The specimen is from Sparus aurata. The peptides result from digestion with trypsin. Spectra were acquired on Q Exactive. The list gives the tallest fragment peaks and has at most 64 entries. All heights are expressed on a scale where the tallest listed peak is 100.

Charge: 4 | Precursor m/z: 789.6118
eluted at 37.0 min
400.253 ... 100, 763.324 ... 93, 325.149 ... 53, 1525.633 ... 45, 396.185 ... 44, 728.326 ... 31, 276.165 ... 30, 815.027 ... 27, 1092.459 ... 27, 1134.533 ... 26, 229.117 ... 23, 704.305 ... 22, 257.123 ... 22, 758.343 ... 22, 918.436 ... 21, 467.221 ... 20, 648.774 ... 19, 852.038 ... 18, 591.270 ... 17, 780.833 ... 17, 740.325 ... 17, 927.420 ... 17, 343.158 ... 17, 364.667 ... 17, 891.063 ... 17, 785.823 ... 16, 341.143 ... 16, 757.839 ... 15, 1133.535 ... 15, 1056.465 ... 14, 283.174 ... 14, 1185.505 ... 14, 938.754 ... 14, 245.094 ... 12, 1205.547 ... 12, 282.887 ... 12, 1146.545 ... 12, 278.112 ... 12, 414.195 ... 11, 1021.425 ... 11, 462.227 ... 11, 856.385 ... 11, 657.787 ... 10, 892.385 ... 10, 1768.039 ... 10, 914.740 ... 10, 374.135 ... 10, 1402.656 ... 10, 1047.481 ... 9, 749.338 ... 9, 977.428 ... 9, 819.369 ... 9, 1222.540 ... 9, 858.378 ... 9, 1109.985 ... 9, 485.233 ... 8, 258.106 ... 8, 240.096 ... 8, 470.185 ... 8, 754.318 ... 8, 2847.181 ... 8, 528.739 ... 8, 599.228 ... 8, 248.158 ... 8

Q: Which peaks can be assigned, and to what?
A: {"276.165": "y2 +TR", "462.227": "y4 +GE", "591.270": "y5 +E", "728.326": "y6 +H", "364.667": "y6^2", "856.385": "y7 +Q", "927.420": "y8 +A", "1056.465": "y9 +E", "528.739": "y9^2", "1185.505": "y10 +E", "1525.633": "y13 +PDQ", "763.324": "y13^2", "815.027": "y21^3", "891.063": "y23^3 +VE", "914.740": "y24^3 +A", "229.117": "b2 +EV", "343.158": "b3 +N", "414.195": "b4 +A", "485.233": "b5 +A", "648.774": "y11-NH3^2", "754.318": "y13-H2O^2", "325.149": "b3-H2O", "396.185": "b4-H2O", "467.221": "b5-H2O", "757.839": "b14-NH3^2", "1205.547": "b22-H2O^2", "240.096": "int(QE-H2O)", "257.123": "int(QQ)", "258.106": "int(QE)", "341.143": "int(PDQ)", "470.185": "int(PDQE)", "599.228": "int(PDQEE)", "758.343": "b14-NH3^2+i"}

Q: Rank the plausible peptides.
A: EVNAAVEPQHQQEAVPDQEEAQHEGETR, 0.99

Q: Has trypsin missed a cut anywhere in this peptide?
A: None were missed.

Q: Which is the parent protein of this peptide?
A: Pleckstrin homology domain-containing family A member 8 (PLEKHA8, A0A671UQW1), residues 319 to 346.

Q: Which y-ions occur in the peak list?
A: y2, y4, y5, y6, y7, y8, y9, y10, y13, y21, y23 and y24.